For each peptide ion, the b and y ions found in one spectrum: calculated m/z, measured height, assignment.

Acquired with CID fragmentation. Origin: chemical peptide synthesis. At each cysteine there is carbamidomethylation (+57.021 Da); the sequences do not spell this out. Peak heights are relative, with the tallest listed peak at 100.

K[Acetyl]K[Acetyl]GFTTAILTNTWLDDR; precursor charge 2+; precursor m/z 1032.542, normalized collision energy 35
(290.146 2) = y_2, (341.218 8) = b_2, (398.240 5) = b_3, (405.173 12) = y_3, (518.257 21) = y_4
(522.808 1) = b_9^2, (545.308 9) = b_4, (573.332 3) = b_10^2, (630.353 6) = b_11^2, (646.356 4) = b_5
(659.344 4) = y_11^2, (680.877 1) = b_12^2, (704.336 34) = y_5, (709.867 2) = y_12^2, (747.404 5) = b_6
(760.391 2) = y_13^2, (773.917 4) = b_13^2, (805.384 27) = y_6, (818.441 14) = b_7, (830.459 3) = b_14^2
(862.436 3) = y_15^2, (887.972 9) = b_15^2, (919.427 47) = y_7, (931.525 36) = b_8, (947.489 12) = y_16^2
(1020.474 71) = y_8, (1044.609 11) = b_9, (1133.559 100) = y_9, (1145.656 10) = b_10, (1246.643 36) = y_10
(1259.699 12) = b_11, (1317.680 30) = y_11, (1360.747 12) = b_12, (1418.727 27) = y_12, (1519.775 20) = y_13
(1546.826 5) = b_13, (1659.911 6) = b_14, (1666.844 5) = y_14, (1723.865 20) = y_15, (1774.937 4) = b_15
(1889.964 5) = b_16

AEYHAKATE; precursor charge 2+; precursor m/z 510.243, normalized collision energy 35
(148.060 2) = y_1, (201.087 9) = b_2, (249.108 9) = y_2, (320.145 3) = y_3, (328.672 12) = y_6^2
(350.674 1) = b_6^2, (364.150 5) = b_3, (386.193 1) = b_7^2, (410.203 100) = y_7^2, (436.717 33) = b_8^2
(448.240 16) = y_4, (474.725 9) = y_8^2, (501.209 53) = b_4, (519.277 22) = y_5, (572.246 13) = b_5
(656.336 29) = y_6, (700.341 11) = b_6, (771.378 12) = b_7, (819.400 17) = y_7, (872.426 12) = b_8

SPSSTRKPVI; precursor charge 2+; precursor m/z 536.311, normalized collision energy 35
(185.092 13) = b_2, (231.170 2) = y_2, (272.124 16) = b_3, (328.223 17) = y_3, (359.156 6) = b_4
(372.704 2) = b_7^2, (400.753 8) = y_7^2, (421.230 12) = b_8^2, (444.269 41) = y_8^2, (456.318 24) = y_4
(460.204 2) = b_5, (470.764 100) = b_9^2, (492.795 69) = y_9^2, (612.419 7) = y_5, (616.305 8) = b_6
(713.467 27) = y_6, (744.400 50) = b_7, (800.499 31) = y_7, (887.531 31) = y_8, (940.521 2) = b_9